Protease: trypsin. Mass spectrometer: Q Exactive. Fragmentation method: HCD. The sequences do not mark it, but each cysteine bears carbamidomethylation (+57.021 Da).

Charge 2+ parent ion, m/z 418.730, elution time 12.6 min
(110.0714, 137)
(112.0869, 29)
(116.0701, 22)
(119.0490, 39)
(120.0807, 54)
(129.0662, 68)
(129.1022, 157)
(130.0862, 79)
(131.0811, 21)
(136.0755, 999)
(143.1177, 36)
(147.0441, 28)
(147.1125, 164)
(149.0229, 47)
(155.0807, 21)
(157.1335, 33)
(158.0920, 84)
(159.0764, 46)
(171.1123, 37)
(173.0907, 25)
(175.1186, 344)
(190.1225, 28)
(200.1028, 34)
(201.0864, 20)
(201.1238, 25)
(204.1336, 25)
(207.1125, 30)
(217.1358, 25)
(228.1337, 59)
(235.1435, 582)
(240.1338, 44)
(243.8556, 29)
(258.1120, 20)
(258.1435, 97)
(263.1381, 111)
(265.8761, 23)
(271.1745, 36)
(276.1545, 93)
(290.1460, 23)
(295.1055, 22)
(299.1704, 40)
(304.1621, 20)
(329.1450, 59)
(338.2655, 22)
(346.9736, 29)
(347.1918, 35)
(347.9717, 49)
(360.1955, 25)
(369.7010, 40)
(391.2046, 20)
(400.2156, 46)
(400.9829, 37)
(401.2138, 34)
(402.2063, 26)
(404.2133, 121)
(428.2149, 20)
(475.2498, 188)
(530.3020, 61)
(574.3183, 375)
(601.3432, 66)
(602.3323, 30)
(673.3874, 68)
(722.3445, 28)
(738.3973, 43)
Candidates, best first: {"YVVAGAEK": "secure"}
Chemical formula: C38H61N9O12; Matched intensity: 65%; Backbone bonds with an ion: 7 of 7; Measured neutral mass: 835.445 Da
Fragment matches: 129.0662 (int AG); 129.1022 (y1-H2O); 130.0862 (y1-NH3); 136.0755 (Y immonium); 143.1177 (int VA-CO); 147.1125 (y1); 171.1123 (int VA); 173.0907 (int AE-CO); 200.1028 (int AGA); 201.0864 (int AE); 228.1337 (int VAG); 235.1435 (a2); 258.1435 (y2-H2O); 263.1381 (b2); 276.1545 (y2); 299.1704 (int VAGA); 329.1450 (int AGAE); 347.1918 (y3); 404.2133 (y4); 475.2498 (y5); 574.3183 (y6); 673.3874 (y7)